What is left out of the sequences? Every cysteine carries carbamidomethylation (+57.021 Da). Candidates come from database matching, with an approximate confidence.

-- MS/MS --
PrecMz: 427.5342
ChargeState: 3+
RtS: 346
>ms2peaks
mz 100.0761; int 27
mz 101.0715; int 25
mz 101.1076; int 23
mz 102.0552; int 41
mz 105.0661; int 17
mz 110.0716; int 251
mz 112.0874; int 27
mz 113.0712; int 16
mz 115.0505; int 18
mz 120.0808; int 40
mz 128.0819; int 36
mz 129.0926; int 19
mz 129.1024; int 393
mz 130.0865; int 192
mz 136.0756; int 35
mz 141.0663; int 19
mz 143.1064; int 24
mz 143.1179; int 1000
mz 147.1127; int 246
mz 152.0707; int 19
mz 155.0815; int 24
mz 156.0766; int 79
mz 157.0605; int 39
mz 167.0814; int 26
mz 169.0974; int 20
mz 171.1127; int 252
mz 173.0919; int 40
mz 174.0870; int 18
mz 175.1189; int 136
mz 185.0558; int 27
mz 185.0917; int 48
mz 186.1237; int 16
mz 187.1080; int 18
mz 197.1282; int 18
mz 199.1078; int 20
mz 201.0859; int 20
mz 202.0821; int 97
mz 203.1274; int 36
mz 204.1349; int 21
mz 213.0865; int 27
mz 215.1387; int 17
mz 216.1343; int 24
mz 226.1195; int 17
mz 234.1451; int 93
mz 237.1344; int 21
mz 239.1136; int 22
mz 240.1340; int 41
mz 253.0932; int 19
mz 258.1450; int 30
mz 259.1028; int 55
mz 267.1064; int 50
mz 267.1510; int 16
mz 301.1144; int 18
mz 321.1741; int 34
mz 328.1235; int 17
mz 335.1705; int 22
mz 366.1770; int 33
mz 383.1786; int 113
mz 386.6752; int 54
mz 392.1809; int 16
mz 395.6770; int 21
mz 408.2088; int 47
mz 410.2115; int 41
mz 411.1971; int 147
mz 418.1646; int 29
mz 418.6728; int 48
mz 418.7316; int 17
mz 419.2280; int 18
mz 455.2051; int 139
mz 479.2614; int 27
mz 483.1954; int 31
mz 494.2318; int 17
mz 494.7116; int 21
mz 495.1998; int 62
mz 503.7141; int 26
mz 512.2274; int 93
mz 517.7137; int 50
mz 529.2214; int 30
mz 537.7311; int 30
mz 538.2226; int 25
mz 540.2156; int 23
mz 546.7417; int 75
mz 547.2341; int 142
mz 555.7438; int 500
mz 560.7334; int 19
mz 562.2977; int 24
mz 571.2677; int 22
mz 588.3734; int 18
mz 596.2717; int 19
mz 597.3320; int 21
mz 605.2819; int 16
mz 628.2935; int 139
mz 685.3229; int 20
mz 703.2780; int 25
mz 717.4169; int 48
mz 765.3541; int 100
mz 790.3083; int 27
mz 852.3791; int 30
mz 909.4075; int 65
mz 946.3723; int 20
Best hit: AVSNGSHGYSSSK
Probability correct: 99%
Intensity explained: 70%; Measured neutral mass: 1279.581 Da; Order taken from the database: none
Explained peaks: 101.1076 = immonium K, 110.0716 = immonium H, 129.1024 = y1-H2O, 130.0865 = y1-NH3, 136.0756 = immonium Y, 143.1179 = a2, 147.1127 = y1, 169.0974 = internal-VS-H2O, 171.1127 = b2, 174.0870 = internal-SN-CO, 187.1080 = internal-VS, 202.0821 = internal-SN, 216.1343 = y2-H2O, 234.1451 = y2, 240.1340 = b3-H2O, 258.1450 = b3, 259.1028 = internal-SNG, 321.1741 = y3, 383.1786 = y7^2, 408.2088 = y4, 411.1971 = b5-H2O, 455.2051 = y9^2, 503.7141 = y10-NH3^2, 512.2274 = y10^2, 546.7417 = y11-H2O^2, 547.2341 = y11-NH3^2, 555.7438 = y11^2, 571.2677 = y5, 596.2717 = y12-H2O^2, 605.2819 = y12^2, 628.2935 = y6, 765.3541 = y7, 852.3791 = y8, 909.4075 = y9

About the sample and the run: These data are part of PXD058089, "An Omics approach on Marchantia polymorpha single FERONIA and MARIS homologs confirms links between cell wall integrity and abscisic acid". The material is from Marchantia polymorpha. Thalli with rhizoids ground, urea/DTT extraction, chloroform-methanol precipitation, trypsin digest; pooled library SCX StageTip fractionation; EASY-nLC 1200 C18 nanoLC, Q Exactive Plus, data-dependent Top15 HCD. Sample conditions: run type: fraction series; material: thallus with rhizoids; pooled conditions: Tak-1, Tak-2, Mpfer-1, Mpmri-1; extract: strong cation exchange fractionation; fraction: SCX fraction 7. Proteolytic enzyme: trypsin. Instrument: Q Exactive Plus (fragmentation by HCD).